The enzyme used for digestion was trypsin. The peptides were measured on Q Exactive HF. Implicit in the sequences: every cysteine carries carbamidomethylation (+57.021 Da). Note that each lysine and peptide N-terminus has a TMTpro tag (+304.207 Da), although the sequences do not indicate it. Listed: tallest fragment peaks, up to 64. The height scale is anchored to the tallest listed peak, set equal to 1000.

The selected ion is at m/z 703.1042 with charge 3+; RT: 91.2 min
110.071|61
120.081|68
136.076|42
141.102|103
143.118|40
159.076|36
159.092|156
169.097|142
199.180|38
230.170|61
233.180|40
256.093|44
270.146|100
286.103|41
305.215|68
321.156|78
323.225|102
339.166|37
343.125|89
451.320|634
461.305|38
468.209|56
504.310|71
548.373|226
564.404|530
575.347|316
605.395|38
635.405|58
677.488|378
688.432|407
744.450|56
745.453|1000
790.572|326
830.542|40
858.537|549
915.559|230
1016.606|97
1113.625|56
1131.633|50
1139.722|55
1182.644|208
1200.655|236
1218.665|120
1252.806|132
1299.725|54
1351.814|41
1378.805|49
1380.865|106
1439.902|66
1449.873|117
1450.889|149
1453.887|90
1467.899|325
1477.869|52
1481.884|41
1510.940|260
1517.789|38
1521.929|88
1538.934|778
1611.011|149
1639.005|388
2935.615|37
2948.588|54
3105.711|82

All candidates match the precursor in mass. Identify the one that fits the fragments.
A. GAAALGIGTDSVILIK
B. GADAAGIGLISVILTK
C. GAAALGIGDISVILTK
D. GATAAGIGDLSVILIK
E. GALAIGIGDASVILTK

A, GAAALGIGTDSVILIK. b and y ion matches: 13 for A, 1 for B, 7 for C, 6 for D and 1 for E.

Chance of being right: 99%
Explained peaks:
mz,ion
745.453,b6
451.320,y1
858.537,b7
564.404,y2
688.432,b5
677.488,y3
790.572,y4
575.347,b4
1200.655,b11-H2O
915.559,b8
1218.665,b11
1016.606,b9
504.310,b3
305.215,cleaved tag
1113.625,b10-H2O
1299.725,b12-H2O
1131.633,b10
830.542,a7
159.076,int. GT